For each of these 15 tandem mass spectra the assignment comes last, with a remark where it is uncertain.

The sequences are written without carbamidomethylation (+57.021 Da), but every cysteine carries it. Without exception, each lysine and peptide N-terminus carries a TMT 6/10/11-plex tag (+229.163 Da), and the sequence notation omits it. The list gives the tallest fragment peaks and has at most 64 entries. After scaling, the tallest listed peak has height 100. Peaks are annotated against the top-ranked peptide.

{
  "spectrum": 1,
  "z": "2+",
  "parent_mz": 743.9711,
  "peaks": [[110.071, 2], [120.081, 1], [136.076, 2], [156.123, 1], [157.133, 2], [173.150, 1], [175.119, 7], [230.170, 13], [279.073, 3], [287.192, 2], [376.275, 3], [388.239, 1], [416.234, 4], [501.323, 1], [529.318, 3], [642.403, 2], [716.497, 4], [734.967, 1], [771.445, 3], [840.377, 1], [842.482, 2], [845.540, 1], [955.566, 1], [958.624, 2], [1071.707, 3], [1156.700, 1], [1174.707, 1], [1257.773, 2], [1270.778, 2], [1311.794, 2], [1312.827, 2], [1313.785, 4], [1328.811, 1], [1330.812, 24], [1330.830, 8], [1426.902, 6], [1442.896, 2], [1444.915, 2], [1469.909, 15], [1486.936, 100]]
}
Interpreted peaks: y1 = 175.119; tag ion = 230.170; b1 = 287.192; a2 = 388.239; b2 = 416.234; a3 = 501.323; b3 = 529.318; b4 = 642.403; y4 = 716.497; precursor-18(2+) = 734.967; b5 = 771.445; b6 = 842.482; y5 = 845.540; b7 = 955.566; y6 = 958.624; y7 = 1071.707; b8 = 1312.827; precursor = 1486.936
Assignment: GELLEAIKR
Est. probability: 99%
Backbone bonds with an ion: 8 of 8; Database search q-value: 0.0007

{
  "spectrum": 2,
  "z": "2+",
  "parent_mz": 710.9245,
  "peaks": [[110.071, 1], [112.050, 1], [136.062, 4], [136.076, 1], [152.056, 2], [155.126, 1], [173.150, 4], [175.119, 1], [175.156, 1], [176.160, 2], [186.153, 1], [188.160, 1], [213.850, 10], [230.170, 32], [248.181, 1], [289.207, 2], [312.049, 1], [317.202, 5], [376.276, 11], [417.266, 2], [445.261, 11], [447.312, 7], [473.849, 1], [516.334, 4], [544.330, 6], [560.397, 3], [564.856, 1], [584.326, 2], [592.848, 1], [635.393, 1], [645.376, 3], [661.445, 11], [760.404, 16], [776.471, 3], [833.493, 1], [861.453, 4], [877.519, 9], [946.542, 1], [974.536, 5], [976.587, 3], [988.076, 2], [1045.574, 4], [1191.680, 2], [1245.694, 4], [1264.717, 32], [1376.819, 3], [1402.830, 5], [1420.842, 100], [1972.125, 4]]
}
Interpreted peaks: tag ion = 230.170; a1 = 289.207; b1 = 317.202; y1 = 376.276; a2 = 417.266; b2 = 445.261; y2 = 447.312; a3 = 516.334; b3 = 544.330; y3 = 560.397; b4 = 645.376; y4 = 661.445; b5 = 760.404; y5 = 776.471; b6 = 861.453; y6 = 877.519; a7 = 946.542; b7 = 974.536; y7 = 976.587; b8 = 1045.574; precursor = 1420.842
Assignment: SQVTDTLAK
Est. probability: 99%
Backbone bonds with an ion: 8 of 8; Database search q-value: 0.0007

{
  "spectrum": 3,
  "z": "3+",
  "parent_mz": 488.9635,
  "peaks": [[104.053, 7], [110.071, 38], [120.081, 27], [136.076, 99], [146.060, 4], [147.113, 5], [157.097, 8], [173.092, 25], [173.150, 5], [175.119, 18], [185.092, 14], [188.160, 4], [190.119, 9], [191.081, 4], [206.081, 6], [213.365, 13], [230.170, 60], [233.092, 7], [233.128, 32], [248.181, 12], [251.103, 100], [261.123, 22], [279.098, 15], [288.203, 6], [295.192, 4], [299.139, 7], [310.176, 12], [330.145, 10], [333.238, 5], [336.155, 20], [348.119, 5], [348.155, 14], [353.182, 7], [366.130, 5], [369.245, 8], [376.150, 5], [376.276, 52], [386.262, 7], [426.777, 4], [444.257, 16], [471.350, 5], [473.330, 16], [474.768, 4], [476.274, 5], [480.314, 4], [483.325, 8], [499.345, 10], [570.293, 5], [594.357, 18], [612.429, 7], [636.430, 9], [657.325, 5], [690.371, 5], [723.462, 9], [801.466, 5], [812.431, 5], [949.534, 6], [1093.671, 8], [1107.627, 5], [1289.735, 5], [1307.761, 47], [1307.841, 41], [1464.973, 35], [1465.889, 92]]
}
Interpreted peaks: immonium M = 104.053; immonium F = 120.081; tag ion = 230.170; y1 = 376.276; y2-18 = 471.350; b2 = 483.325; b3-17 = 594.357; y3 = 636.430; y4 = 723.462; b5-17 = 812.431
Assignment: RPQMSFLK
Est. probability: 90%
Backbone bonds with an ion: 4 of 7; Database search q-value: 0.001

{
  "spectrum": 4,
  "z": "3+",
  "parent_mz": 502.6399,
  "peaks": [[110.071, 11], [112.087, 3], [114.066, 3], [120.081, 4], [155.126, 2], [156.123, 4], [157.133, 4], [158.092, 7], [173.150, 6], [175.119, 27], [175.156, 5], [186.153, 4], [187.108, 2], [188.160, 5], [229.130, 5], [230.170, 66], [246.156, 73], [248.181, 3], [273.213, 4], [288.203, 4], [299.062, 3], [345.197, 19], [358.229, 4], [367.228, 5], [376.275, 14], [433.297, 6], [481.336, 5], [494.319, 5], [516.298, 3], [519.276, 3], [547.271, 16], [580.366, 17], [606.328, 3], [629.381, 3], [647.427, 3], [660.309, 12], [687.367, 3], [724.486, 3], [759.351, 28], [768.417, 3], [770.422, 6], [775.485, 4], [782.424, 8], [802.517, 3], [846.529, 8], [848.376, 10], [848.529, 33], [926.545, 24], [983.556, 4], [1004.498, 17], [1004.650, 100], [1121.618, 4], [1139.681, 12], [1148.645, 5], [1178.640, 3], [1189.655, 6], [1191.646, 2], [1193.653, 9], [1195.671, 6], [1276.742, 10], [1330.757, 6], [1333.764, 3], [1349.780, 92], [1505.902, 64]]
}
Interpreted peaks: immonium H = 110.071; immonium F = 120.081; tag ion = 230.170; b1 = 367.228; y1 = 376.275; y2 = 433.297; y3 = 580.366; b2 = 724.486; y5 = 782.424; b4 = 926.545; y6 = 1139.681; precursor = 1505.902
Assignment: HKSDFGK
Est. probability: 90%
Backbone bonds with an ion: 5 of 6; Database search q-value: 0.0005

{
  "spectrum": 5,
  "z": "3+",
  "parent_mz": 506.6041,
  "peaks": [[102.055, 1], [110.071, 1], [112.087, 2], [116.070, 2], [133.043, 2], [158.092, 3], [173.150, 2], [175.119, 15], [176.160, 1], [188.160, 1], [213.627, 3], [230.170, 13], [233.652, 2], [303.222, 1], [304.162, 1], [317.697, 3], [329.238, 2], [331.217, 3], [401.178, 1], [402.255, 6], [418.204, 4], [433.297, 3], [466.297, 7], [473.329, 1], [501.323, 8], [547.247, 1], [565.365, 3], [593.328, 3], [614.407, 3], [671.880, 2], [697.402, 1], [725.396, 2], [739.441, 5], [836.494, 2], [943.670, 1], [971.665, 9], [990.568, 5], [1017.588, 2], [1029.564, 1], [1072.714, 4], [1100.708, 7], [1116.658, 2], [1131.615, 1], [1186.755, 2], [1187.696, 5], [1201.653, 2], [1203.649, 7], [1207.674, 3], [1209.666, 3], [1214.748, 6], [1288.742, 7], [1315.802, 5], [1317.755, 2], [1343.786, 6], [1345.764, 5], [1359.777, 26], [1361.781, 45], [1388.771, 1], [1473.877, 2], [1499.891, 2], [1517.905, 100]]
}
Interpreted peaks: immonium E = 102.055; immonium H = 110.071; immonium C(cam) = 133.043; tag ion = 230.170; b2(2+) = 233.652; b1 = 329.238; y2 = 433.297; b2 = 466.297; b3 = 565.365; y3 = 593.328; a4 = 697.402; b4 = 725.396
Assignment: VHVCAECGK
Est. probability: 90%
Backbone bonds with an ion: 6 of 8; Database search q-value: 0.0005

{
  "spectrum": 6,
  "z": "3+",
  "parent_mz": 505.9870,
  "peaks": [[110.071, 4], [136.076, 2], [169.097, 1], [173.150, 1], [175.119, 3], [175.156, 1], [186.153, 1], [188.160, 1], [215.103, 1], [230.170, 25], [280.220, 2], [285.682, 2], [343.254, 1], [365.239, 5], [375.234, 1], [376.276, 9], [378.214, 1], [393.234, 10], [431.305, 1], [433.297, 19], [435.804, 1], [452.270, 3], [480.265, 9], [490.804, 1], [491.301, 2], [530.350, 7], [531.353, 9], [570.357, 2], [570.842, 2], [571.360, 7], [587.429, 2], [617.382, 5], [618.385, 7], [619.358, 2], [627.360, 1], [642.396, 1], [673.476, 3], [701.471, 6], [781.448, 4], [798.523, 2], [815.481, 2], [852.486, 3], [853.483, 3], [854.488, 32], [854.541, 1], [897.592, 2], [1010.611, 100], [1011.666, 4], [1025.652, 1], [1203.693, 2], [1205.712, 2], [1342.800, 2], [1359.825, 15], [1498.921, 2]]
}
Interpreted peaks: tag ion = 230.170; y1 = 376.276; y2 = 491.301; b6(2+) = 570.842; b1 = 587.429; y3 = 619.358; a2 = 673.476; b2 = 701.471; b3 = 798.523; y5 = 815.481; b4 = 897.592; b5 = 1025.652
Assignment: KNPVQDK
Est. probability: 90%
Backbone bonds with an ion: 6 of 6; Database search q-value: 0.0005

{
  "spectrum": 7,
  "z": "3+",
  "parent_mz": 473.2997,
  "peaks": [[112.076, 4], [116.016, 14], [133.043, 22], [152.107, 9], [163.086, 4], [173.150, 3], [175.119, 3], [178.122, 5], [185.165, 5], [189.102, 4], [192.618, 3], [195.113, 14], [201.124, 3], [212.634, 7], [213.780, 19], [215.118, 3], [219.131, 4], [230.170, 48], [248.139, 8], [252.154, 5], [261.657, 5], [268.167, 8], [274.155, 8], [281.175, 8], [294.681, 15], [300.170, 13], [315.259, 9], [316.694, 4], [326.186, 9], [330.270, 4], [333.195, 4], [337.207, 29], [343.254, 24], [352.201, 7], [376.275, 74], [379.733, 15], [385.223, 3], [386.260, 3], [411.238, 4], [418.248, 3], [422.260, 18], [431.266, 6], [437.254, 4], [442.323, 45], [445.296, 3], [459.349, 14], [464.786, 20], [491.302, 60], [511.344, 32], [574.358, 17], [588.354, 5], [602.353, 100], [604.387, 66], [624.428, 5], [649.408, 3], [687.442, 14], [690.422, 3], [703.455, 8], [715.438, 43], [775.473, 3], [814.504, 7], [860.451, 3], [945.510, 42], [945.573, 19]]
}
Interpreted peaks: immonium C(cam) = 133.043; tag ion = 230.170; a1 = 315.259; b1 = 343.254; y1 = 376.275; b2 = 442.323; y2 = 491.302; a3 = 574.358; b3 = 602.353; y3 = 604.387; a4 = 687.442; y4 = 703.455; b4 = 715.438; b5 = 814.504
Assignment: IVCLVLDK
Est. probability: 99%
Backbone bonds with an ion: 7 of 7; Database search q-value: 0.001

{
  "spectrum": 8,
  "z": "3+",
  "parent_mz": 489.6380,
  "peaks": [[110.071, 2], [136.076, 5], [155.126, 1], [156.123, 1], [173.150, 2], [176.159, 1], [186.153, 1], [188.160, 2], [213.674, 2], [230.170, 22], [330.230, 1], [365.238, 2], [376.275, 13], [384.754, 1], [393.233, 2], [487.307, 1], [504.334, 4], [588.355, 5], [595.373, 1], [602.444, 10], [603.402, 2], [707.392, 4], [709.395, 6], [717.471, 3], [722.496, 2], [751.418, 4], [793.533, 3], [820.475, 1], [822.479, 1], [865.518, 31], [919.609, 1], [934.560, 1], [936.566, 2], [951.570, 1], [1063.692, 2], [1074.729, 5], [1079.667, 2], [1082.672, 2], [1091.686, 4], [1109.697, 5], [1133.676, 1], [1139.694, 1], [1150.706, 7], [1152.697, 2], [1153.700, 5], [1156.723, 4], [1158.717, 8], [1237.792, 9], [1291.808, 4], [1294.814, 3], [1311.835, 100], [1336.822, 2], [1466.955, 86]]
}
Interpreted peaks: immonium Y = 136.076; tag ion = 230.170; y1 = 376.275; y2-17 = 487.307; y2 = 504.334; b4 = 588.355; y3 = 603.402; b5 = 751.418
Assignment: ATSVYLVQK
Est. probability: 90%
Backbone bonds with an ion: 5 of 8; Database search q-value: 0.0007

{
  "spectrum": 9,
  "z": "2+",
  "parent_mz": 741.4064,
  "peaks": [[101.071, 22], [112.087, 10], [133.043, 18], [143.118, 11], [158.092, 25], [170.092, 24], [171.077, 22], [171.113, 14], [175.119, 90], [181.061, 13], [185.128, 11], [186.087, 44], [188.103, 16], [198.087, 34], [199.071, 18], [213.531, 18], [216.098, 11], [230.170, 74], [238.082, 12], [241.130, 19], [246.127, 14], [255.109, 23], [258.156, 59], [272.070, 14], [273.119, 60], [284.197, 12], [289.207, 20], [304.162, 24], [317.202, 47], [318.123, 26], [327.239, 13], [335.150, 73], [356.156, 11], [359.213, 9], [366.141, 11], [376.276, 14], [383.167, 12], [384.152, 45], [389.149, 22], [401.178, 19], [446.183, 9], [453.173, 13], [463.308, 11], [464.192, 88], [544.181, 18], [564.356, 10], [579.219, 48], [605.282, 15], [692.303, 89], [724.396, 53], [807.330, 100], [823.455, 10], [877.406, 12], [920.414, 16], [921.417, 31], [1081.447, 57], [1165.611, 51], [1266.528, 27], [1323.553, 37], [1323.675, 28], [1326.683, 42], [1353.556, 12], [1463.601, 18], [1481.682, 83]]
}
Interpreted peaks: immonium C(cam) = 133.043; tag ion = 230.170; a1 = 289.207; b1 = 317.202; y1 = 376.276; y2 = 463.308; y3 = 564.356; y5 = 823.455; y9 = 1165.611
Assignment: SPSGTVCTSK
Est. probability: 90%
Backbone bonds with an ion: 5 of 9; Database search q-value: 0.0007

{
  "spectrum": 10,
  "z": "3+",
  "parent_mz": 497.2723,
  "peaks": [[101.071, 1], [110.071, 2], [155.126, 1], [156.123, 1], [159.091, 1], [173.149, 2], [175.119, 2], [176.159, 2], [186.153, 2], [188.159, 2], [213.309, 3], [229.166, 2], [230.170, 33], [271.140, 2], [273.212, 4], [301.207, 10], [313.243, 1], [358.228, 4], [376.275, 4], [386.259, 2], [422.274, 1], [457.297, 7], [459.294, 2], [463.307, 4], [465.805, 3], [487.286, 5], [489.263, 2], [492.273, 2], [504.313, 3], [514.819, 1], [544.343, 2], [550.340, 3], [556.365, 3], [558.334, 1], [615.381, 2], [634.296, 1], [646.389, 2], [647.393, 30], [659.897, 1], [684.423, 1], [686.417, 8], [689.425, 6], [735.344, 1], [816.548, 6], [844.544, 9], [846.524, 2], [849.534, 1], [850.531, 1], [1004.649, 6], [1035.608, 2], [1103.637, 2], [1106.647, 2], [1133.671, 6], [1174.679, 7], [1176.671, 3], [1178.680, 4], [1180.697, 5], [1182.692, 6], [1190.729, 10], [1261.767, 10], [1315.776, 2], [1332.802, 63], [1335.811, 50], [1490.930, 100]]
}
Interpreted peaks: immonium Q = 101.071; y1 = 175.119; tag ion = 230.170; b1 = 358.228; b2 = 457.297; b3 = 556.365; y5 = 634.296; b4 = 684.423; y6 = 735.344
Assignment: QVVQATAEQMR
Est. probability: 90%
Backbone bonds with an ion: 7 of 10; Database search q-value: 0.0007

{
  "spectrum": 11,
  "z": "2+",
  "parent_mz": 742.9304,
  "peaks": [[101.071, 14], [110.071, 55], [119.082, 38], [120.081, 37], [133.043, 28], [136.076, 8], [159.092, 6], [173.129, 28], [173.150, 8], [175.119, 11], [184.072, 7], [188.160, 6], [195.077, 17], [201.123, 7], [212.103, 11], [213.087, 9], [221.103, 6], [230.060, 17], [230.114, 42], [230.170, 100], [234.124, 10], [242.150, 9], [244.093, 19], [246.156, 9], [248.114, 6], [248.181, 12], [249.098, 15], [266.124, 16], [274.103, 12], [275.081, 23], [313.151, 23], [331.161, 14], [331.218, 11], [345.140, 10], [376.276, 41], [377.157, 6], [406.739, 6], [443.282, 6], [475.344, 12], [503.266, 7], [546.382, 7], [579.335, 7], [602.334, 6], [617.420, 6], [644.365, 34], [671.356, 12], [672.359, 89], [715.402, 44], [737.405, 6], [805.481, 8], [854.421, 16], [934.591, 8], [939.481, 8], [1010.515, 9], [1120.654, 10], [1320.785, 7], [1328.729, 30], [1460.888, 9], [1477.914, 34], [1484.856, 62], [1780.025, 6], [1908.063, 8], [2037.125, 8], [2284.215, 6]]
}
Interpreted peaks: immonium F = 120.081; tag ion = 230.170; b1 = 331.218; y1 = 376.276; y2 = 475.344; y3 = 546.382; b3 = 579.335; y4 = 617.420; b5 = 737.405; y6 = 805.481; b7 = 939.481; b8 = 1010.515; precursor = 1484.856
Assignment: TFTTGMAAVK
Est. probability: 90%
Backbone bonds with an ion: 8 of 9; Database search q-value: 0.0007

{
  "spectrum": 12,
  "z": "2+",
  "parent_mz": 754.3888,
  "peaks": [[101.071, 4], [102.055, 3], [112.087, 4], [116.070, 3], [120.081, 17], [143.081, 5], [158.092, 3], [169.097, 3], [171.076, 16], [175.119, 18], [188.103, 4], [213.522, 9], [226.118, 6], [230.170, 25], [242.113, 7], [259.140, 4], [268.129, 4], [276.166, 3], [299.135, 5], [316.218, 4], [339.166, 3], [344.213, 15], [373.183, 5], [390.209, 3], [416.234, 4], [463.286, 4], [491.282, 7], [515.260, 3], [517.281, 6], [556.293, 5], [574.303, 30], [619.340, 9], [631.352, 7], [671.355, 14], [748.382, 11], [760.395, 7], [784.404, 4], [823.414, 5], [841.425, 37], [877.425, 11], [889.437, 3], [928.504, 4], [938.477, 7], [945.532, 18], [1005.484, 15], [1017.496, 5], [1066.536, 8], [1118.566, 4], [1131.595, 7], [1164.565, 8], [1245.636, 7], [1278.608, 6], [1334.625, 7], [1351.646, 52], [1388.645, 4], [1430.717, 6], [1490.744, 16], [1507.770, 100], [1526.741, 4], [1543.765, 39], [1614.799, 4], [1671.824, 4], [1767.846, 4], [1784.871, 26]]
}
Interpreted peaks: immonium Q = 101.071; immonium E = 102.055; immonium R-17 = 112.087; immonium F = 120.081; y1-17 = 158.092; y1 = 175.119; tag ion = 230.170; y2-17 = 259.140; y2 = 276.166; a1 = 316.218; b1 = 344.213; y3-17 = 373.183; y3 = 390.209; a2 = 463.286; b2 = 491.282; b3 = 619.340; y5 = 631.352; b4 = 748.382; y6 = 760.395; b5 = 877.425; y7 = 889.437; b6 = 1005.484; y8 = 1017.496; b7 = 1118.566; y9 = 1164.565; precursor = 1507.770
Assignment: NFQEEQINTR
Est. probability: 99%
Backbone bonds with an ion: 9 of 9; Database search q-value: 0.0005

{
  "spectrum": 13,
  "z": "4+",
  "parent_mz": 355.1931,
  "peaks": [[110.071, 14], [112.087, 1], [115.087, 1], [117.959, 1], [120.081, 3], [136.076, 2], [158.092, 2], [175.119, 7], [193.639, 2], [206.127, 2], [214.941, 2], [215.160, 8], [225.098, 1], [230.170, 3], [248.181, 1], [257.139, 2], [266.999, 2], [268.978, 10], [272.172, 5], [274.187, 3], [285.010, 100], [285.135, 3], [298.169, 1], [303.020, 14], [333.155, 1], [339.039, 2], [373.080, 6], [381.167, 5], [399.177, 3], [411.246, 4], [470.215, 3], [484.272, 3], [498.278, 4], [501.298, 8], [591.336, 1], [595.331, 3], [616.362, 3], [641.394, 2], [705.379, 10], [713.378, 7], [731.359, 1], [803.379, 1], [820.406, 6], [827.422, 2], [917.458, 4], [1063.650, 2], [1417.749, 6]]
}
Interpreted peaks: immonium R-17 = 112.087; immonium Y = 136.076; y1-17 = 158.092; y1 = 175.119; b1(2+) = 193.639; tag ion = 230.170; y2 = 272.172; b2-17 = 484.272; b2 = 501.298; y7 = 917.458; precursor = 1417.749
Assignment: RDYDRNPPR
Est. probability: 90%
Backbone bonds with an ion: 4 of 8; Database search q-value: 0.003

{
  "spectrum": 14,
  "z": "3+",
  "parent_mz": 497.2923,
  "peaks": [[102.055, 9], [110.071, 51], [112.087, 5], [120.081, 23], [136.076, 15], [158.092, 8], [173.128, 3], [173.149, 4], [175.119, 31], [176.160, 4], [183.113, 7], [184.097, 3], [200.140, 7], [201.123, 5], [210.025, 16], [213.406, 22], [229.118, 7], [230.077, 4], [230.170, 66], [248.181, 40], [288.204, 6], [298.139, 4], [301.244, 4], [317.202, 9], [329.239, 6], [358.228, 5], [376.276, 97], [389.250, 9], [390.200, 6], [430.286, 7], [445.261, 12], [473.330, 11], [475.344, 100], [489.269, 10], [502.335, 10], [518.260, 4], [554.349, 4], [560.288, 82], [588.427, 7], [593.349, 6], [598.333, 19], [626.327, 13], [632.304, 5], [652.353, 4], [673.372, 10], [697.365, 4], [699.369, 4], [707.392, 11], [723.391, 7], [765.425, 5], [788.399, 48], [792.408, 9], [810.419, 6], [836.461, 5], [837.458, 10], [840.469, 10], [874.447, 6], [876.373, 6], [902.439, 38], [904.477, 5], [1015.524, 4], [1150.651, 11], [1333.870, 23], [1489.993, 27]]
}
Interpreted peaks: tag ion = 230.170; b1 = 317.202; y1 = 376.276; b2 = 445.261; y2 = 475.344; b3 = 560.288; y3 = 588.427; b4 = 673.372; b5 = 788.399; a6 = 874.447; b6 = 902.439; b7 = 1015.524
Assignment: SQDLDNIVK
Est. probability: 99%
Backbone bonds with an ion: 8 of 8; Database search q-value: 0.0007

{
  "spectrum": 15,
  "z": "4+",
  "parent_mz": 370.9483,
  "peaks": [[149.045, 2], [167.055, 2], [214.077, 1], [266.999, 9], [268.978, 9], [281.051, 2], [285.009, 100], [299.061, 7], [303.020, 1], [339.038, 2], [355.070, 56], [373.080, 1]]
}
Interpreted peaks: none made
Assignment: SEHSHSTTLPR
Est. probability: 60%

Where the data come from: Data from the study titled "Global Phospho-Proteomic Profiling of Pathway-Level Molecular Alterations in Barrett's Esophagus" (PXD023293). Source organism: Homo sapiens. Peptides were produced with trypsin as the protease. Data acquired on Q Exactive HF-X. These are deconvoluted peaks, so an ion of higher charge, the precursor included, can appear at its 1+ m/z.